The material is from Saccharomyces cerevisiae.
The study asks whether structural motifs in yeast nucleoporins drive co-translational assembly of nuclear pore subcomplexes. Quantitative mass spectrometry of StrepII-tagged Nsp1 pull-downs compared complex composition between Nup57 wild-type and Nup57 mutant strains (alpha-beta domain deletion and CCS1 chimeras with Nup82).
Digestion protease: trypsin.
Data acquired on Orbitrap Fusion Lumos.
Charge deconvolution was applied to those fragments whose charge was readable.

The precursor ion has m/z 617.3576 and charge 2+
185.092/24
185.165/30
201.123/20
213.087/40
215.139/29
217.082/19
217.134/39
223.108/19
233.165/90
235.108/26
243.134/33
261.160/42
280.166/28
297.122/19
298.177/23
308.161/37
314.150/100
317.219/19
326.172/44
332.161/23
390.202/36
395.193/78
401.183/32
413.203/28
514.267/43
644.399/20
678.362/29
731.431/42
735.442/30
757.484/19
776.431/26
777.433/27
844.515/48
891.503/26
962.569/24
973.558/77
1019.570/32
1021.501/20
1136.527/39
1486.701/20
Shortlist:
  FLEILPSSVTK, probability 90%
PTMs: none
Chemical formula: C58H96N12O17
Mass error: -0.8 ppm
Explained intensity: 28%
Bonds covered: 3 of 10
Observed mass: 1232.701 Da
Order not fixed by the main ion series: F1-L2, L5-K11
Fragment annotation:
ion	m/z
y7	731.431
y8 +I	844.515
y9 +E	973.558
b2 +FL	261.160
b3 +E	390.202
a2	233.165
internal LPS-H2O	280.166
internal LPS	298.177